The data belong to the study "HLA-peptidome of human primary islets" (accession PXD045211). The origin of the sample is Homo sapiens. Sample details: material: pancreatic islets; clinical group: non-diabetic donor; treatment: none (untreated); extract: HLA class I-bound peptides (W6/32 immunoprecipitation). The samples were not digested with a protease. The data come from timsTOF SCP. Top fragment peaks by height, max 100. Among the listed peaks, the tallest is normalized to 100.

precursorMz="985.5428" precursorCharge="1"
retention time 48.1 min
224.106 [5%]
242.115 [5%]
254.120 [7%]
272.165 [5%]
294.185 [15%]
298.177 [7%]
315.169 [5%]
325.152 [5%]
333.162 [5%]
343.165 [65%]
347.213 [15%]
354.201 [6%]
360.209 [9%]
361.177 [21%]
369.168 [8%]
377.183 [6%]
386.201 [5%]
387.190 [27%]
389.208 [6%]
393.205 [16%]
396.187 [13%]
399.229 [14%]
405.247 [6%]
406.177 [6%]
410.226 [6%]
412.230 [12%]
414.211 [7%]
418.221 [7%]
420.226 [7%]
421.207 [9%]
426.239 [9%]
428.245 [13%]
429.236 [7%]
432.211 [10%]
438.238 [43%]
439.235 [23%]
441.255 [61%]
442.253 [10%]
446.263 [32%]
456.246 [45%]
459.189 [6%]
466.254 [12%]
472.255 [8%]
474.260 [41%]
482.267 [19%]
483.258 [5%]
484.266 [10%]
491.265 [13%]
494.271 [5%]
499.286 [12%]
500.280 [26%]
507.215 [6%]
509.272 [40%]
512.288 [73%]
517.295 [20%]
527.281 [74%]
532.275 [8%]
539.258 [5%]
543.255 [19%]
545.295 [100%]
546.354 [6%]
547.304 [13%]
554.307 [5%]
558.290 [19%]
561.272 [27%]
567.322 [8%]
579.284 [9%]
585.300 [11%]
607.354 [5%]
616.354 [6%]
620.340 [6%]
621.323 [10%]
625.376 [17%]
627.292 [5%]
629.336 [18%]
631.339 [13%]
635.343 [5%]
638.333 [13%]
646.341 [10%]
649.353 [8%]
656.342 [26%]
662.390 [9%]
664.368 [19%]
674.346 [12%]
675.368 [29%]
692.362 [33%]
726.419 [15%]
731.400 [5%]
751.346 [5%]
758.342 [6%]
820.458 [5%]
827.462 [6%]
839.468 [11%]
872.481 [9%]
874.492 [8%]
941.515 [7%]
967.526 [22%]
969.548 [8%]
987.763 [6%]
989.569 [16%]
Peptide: GTTTLAFKF (0.99)
Elemental formula: C47H72N10O13
Theoretical neutral mass: 984.5280 Da
Intensity explained: 45%
Bonds covered: 7 of 8
Precursor neutral mass: 984.536 Da
Order not fixed by the main ion series: G1-T2
Marked peaks:
y_2 +KF	294.185
y_3 +F	441.255
y_4 +A	512.288
y_5 +L	625.376
y_6 +T	726.419
y_7 +T	827.462
b_4	361.177
b_5 +L	474.260
b_6 +A	545.295
b_7 +F	692.362
b_8 +K	820.458
y_4-H2O	494.271
b_4-H2O	343.165
b_5-H2O	456.246
b_6-H2O	527.281
b_7-H2O	674.346
a_5	446.263
a_6	517.295
a_7	664.368
parent-H2O	967.526
int AFK	347.213
y_3 isotope	442.253